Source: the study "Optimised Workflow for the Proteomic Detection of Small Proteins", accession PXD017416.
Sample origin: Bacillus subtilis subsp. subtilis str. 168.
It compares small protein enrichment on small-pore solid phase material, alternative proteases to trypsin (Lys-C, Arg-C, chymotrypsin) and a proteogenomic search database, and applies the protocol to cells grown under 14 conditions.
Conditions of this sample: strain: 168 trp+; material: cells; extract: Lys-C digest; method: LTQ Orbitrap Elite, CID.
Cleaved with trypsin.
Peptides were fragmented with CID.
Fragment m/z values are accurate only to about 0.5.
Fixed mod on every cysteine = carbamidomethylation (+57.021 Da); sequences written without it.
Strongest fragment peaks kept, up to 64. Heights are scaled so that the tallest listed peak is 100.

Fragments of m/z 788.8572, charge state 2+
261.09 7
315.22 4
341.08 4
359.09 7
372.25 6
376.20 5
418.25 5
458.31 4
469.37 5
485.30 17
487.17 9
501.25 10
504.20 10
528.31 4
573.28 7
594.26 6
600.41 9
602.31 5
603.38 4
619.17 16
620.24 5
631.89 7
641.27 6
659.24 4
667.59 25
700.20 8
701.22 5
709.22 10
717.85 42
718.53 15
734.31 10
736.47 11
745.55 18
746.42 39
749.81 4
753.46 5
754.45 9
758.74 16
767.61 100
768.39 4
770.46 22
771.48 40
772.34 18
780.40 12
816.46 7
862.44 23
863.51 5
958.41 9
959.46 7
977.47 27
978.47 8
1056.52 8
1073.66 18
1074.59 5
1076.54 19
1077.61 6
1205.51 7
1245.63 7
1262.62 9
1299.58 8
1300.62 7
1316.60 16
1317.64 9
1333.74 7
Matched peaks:
y2 +NK: 261.09
y3 +D: 376.20
y4 +Q: 504.20
y5 +D: 619.17
y6 +D: 734.31
y7 +K: 862.44
y8 +D: 977.47
y9 +V: 1076.54
y10 +E: 1205.51
y11 +G: 1262.62
y11++: 631.89
y12 +A: 1333.74
y12++: 667.59
y13++ +T: 717.85
b3 +(+43.01)-VTA: 315.22
b4 +G: 372.25
b5 +E: 501.25
b6 +V: 600.41
b9 +DKD: 958.41
b12 +DQD: 1316.60
y4-NH3: 487.17
y5-NH3: 602.31
y10-H2O++: 594.26
y11-NH3: 1245.63
b10-NH3: 1056.52
b12-NH3: 1299.58
y5 M+1: 620.24
y7 M+1: 863.51
y8 M+1: 978.47
y9 M+1: 1077.61
b12-NH3 M+1: 1300.62
b12 M+1: 1317.64
Sequences that fit:
* (+43.01)-VTAGEVDKDDQDNK - 90%
Mods: carbamylation on the N-terminus; Chemical formula: C62H101N19O29; Monoisotopic mass: 1575.7013 Da; Bond coverage: 12 of 13; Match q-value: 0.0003; Order not fixed by the main ion series: N13-K14